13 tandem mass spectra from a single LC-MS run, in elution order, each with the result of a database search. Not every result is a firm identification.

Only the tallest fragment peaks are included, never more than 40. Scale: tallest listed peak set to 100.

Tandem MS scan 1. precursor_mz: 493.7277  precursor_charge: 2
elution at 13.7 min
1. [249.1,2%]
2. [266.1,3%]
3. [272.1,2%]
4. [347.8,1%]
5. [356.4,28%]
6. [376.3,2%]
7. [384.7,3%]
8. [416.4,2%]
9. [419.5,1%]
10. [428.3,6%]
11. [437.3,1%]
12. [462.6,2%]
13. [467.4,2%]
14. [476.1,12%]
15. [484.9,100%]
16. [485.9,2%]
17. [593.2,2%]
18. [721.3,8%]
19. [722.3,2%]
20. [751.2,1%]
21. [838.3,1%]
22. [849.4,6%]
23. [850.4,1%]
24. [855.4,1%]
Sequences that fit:
1. HQQSAMER [fairly high, 90%]
Theoretical neutral mass: 985.4400 Da | Explained intensity: 67% | Cleavages seen: 3 of 7
Fragment ions:
b2-NH3	249.1
b2	266.1
b3-H2O	376.3
y7-H2O++	416.4
p-H2O++	484.9
y5	593.2
y6	721.3
y6 13C	722.3
y7	849.4
y7 13C	850.4

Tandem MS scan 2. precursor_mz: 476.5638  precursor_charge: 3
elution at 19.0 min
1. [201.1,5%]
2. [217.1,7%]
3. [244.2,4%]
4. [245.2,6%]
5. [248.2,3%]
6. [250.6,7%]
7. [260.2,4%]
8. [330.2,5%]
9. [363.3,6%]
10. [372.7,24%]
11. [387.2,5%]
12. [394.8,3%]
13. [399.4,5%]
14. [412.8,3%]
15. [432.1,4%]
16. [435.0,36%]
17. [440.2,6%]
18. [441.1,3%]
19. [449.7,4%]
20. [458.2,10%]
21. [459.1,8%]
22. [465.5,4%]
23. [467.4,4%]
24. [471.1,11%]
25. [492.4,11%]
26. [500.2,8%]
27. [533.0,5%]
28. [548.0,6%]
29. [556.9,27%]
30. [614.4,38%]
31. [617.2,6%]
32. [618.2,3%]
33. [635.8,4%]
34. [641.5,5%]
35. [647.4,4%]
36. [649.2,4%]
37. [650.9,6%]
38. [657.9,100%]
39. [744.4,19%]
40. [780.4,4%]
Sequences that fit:
1. ISDEDAYTTTRR [high, 99%]
Theoretical neutral mass: 1426.6688 Da | Explained intensity: 52% | Cleavages seen: 6 of 11
Fragment ions:
b2	201.1
y6++	399.4
y7++	435.0
y8++	492.4
y9++	556.9
y10++	614.4
y11++	657.9

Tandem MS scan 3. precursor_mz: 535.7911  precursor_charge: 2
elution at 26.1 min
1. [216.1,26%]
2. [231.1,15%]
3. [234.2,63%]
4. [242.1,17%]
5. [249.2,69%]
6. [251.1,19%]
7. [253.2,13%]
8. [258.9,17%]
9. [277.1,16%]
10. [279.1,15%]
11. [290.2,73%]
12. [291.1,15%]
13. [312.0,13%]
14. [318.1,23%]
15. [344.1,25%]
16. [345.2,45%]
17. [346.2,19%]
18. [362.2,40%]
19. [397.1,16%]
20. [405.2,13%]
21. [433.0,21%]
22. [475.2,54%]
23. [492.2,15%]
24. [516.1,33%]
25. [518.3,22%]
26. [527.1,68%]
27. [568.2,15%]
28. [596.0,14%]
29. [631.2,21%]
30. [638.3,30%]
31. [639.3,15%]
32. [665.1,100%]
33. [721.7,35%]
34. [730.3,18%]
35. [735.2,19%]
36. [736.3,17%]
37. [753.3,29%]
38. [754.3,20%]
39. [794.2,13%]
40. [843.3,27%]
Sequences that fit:
1. QVLVDHGFR [fairly high, 90%]
Theoretical neutral mass: 1069.5669 Da | Explained intensity: 16% | Cleavages seen: 4 of 8
Fragment ions:
y4++	258.9
y4	516.1
p-H2O++	527.1
y5	631.2
y6	730.3
y7	843.3

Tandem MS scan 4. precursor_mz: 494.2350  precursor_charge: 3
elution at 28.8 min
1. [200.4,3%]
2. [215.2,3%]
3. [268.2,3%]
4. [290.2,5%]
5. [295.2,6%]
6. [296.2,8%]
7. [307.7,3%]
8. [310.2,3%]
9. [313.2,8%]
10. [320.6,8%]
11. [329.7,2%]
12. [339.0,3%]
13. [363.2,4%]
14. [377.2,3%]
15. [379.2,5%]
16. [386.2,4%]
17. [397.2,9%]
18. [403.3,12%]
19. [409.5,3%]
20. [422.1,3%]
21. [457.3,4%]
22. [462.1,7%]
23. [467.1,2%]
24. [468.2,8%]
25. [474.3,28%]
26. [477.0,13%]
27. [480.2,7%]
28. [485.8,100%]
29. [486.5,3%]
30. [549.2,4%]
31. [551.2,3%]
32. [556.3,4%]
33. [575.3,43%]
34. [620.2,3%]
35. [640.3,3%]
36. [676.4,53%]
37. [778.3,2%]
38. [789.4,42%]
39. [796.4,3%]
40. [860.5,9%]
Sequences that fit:
1. TAHFVM[Oxidation]TGAWSEK [fairly high, 90%]
Theoretical neutral mass: 1479.6816 Da | Explained intensity: 6% | Cleavages seen: 7 of 12
Fragment ions:
b3	310.2
y3	363.2
b4	457.3
y4	549.2
b5	556.3
y5	620.2
y7	778.3

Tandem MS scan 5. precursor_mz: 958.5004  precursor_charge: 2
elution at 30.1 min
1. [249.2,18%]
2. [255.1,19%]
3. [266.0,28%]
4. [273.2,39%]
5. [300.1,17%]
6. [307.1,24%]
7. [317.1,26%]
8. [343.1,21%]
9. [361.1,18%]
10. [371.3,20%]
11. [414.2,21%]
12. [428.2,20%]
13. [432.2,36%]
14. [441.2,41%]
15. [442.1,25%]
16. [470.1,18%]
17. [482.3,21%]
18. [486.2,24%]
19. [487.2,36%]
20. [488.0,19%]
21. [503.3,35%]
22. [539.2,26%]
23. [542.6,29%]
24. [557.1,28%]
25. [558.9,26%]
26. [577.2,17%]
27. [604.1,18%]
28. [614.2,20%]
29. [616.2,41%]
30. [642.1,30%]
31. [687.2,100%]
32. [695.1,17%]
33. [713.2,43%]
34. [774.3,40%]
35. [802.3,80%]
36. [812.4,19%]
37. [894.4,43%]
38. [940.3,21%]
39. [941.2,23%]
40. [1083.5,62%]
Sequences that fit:
1. TNGYSVPNPNAQADVIKK [low, 60%]
Fragment ions:
b3-H2O	255.1
b3	273.2
y3-NH3	371.3
y4	487.2
b6-H2O	604.1
y10	1083.5

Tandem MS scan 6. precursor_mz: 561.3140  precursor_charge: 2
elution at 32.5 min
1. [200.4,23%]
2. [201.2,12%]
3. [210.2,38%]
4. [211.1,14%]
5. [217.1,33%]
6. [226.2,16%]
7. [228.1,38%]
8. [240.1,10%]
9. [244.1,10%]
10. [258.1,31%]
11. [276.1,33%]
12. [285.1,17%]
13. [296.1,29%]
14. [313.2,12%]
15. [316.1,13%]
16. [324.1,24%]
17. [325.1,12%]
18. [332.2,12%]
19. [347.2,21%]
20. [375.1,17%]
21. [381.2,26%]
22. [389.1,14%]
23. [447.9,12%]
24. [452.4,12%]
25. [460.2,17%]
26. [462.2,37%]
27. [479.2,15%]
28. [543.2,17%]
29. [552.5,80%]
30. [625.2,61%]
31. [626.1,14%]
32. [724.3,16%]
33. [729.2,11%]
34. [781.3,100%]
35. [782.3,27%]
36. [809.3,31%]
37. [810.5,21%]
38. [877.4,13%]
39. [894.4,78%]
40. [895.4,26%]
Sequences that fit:
1. QVIGVYSVEK [high, 99%]
Theoretical neutral mass: 1120.6128 Da | Explained intensity: 60% | Cleavages seen: 7 of 9
Fragment ions:
b2	228.1
y2	276.1
a3 or y5++	313.2
b3-NH3	324.1
y3	375.1
b4-NH3	381.2
y8++	447.9
y4	462.2
b5-H2O	479.2
p-H2O++	552.5
y5	625.2
y5 13C	626.1
y6	724.3
y7	781.3
y7 13C	782.3
y8-NH3	877.4
y8	894.4
y8 13C	895.4

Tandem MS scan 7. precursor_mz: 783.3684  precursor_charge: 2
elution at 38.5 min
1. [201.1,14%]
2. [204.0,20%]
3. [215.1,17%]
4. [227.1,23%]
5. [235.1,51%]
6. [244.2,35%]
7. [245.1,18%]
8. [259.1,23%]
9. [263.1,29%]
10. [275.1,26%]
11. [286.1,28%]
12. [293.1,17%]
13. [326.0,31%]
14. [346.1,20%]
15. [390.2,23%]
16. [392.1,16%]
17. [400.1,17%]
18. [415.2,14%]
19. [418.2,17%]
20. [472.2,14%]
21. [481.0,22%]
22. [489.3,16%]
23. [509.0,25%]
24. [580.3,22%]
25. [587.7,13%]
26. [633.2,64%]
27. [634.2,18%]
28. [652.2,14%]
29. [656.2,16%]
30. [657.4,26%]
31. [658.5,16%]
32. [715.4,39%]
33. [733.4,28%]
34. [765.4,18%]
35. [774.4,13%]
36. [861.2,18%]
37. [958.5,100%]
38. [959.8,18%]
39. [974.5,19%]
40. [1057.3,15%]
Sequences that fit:
1. AGGC[Carbamidomethyl]YVPIDPEYPK [fairly high, 90%]
Theoretical neutral mass: 1564.7232 Da | Explained intensity: 41% | Cleavages seen: 6 of 13
Fragment ions:
y2-NH3	227.1
y2	244.2
b4	346.1
y3-NH3	390.2
a5	481.0
b5	509.0
a6	580.3
y5	633.2
y5 13C	634.2
p-H2O++	774.4
y7	861.2
y8	958.5
y9	1057.3

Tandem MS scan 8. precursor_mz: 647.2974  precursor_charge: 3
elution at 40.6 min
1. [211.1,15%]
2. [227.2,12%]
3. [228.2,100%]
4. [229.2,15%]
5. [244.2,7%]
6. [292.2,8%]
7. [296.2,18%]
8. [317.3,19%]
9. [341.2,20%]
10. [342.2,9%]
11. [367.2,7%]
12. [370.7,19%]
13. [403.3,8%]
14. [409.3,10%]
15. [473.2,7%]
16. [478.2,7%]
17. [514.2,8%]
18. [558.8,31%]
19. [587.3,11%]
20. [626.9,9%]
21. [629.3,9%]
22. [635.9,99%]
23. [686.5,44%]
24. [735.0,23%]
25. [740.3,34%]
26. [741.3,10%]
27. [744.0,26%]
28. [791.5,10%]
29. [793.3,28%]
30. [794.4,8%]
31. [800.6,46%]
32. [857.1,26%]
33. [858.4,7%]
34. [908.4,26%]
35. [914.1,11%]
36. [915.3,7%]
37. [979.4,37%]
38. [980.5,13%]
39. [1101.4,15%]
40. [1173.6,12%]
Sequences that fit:
1. KPEDDSWGADVPEFYGK [fairly high, 90%]
Theoretical neutral mass: 1938.8636 Da | Explained intensity: 16% | Cleavages seen: 7 of 16
Fragment ions:
y3	367.2
y6++	370.7
y8++	478.2
y4	514.2
y6	740.3
y6 13C	741.3
y14++	793.3
b7	858.4
b10	1101.4

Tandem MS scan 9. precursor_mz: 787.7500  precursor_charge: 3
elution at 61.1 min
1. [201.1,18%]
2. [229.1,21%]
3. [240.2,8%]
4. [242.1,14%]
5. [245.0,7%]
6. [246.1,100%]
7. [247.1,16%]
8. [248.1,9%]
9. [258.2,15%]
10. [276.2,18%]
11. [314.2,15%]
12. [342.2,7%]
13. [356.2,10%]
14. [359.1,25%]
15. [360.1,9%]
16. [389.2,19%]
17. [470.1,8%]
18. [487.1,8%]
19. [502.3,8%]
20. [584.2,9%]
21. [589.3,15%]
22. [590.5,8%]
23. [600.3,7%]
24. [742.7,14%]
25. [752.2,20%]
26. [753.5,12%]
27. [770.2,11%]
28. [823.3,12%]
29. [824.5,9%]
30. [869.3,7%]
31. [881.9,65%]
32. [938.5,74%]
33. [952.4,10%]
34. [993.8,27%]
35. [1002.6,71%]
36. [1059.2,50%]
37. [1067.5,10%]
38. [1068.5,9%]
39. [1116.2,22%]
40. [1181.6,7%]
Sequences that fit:
1. MNIQLWRPAALDEAYSLLEK [high, 99%]
Theoretical neutral mass: 2360.2199 Da | Explained intensity: 47% | Cleavages seen: 12 of 19
Fragment ions:
b2-NH3	229.1
b2	246.1
y2-H2O	258.2
y2	276.2
b3-NH3	342.2
b3	359.1
b3 13C	360.1
y3	389.2
b4-NH3	470.1
b4	487.1
y4	502.3
y5	589.3
b5	600.3
b13++	770.2
y7	823.3
y15++	881.9
y8	952.4
y9	1067.5
b10	1181.6

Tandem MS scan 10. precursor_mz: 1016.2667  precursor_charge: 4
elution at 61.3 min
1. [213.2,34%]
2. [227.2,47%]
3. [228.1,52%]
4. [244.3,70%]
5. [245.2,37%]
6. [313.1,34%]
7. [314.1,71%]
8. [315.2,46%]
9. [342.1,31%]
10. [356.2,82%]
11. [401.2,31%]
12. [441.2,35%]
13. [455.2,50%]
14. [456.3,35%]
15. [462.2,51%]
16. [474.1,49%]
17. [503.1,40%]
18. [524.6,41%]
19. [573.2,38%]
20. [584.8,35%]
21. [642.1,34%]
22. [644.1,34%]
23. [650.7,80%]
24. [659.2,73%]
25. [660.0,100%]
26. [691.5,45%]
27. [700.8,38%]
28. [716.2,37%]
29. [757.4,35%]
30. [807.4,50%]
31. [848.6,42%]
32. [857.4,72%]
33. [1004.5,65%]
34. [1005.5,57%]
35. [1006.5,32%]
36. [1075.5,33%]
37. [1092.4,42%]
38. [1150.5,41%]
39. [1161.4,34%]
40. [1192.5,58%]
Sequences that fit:
1. QALTTALDRESIVSQVLDGDGEVAYIPESPLSWNYPK [fairly high, 90%]
Theoretical neutral mass: 4061.0270 Da | Explained intensity: 14% | Cleavages seen: 5 of 36
Fragment ions:
y2	244.3
b3	313.1
b15++	807.4
y8	1004.5
b22++	1150.5

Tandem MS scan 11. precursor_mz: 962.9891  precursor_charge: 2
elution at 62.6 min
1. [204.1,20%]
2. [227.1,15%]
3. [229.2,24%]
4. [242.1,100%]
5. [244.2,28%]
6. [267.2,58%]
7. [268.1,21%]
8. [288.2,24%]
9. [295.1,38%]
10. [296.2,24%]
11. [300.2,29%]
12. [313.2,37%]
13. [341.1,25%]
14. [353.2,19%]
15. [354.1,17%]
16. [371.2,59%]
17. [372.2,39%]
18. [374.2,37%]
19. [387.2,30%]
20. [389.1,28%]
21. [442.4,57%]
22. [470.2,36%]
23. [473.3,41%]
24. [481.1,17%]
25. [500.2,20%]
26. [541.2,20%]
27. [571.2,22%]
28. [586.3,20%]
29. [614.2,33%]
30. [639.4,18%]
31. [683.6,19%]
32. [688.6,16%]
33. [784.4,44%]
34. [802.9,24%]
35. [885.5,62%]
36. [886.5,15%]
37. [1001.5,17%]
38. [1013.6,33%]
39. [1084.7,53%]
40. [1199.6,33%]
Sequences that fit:
1. FFWSDPESELTIVGLGK [fairly high, 90%]
Theoretical neutral mass: 1923.9618 Da | Explained intensity: 20% | Cleavages seen: 6 of 16
Fragment ions:
y2	204.1
a2	267.2
b2	295.1
y3-NH3	300.2
y4	374.2
y5	473.3
b3	481.1
y6	586.3

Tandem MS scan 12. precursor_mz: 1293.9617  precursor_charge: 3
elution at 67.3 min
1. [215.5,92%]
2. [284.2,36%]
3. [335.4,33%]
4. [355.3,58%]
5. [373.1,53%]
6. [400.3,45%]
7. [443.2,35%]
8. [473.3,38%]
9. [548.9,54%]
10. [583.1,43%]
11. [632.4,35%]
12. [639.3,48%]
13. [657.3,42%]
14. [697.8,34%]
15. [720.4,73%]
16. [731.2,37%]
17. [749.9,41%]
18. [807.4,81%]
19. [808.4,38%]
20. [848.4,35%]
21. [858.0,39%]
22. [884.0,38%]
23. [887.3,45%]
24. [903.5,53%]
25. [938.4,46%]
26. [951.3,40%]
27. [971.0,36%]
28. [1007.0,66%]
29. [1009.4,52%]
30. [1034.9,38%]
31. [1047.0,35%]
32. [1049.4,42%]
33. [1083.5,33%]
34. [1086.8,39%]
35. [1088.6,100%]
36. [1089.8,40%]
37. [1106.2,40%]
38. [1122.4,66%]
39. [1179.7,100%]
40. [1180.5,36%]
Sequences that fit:
1. EIEASKYDLSYISLDGNIGC[Carbamidomethyl]MVNGAGLAMSTMDIIK [fairly high, 90%]
Theoretical neutral mass: 3878.8450 Da | Explained intensity: 39% | Cleavages seen: 11 of 35
Fragment ions:
y3-H2O	355.3
y3	373.1
b4	443.2
y6	720.4
y7	807.4
y7 13C	808.4
y8	938.4
b18++	1007.0
y9	1009.4
b19++	1034.9
b9	1049.4
y10	1122.4
y11	1179.7

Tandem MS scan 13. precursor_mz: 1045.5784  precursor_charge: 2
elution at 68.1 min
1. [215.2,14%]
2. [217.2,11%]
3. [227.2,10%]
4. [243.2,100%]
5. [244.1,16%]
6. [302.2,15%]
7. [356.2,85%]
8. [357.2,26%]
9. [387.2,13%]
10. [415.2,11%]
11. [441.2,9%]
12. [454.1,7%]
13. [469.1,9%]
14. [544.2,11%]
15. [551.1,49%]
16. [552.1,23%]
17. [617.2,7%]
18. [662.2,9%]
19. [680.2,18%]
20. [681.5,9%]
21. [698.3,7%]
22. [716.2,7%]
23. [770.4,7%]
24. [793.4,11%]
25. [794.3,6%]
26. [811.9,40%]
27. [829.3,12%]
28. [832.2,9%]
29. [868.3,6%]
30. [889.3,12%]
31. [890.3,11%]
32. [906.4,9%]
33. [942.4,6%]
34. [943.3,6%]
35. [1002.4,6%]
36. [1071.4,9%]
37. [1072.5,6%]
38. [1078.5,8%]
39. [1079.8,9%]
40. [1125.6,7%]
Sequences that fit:
1. IELLPFGIETALIEPGSYK [high, 99%]
Theoretical neutral mass: 2089.1347 Da | Explained intensity: 68% | Cleavages seen: 10 of 18
Fragment ions:
a2	215.2
b2	243.2
b3	356.2
b3 13C	357.2
a4	441.2
y4	454.1
b4	469.1
y5	551.1
y5 13C	552.1
y6-H2O	662.2
y6	680.2
b7	770.4
y7	793.4
y7 13C	794.3
y15++	811.9
y8-NH3	889.3
y8	906.4
y10	1078.5

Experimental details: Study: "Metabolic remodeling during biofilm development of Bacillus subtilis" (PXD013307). This sample is of Bacillus subtilis subsp. subtilis NCIB 3610 = ATCC 6051 = DSM 10 origin. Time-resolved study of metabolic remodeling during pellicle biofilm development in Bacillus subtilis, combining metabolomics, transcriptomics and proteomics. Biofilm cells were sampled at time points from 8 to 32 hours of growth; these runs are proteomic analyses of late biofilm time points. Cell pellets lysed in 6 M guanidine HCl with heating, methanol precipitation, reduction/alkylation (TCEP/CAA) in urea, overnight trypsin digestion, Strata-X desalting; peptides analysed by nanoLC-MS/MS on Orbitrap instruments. Recorded for this sample: strain: NCIB 3610; material: pellicle biofilm cells; time: 32 h. The protease used was trypsin. Fragmentation type: HCD. Expect fragment mass errors of up to 0.5 m/z.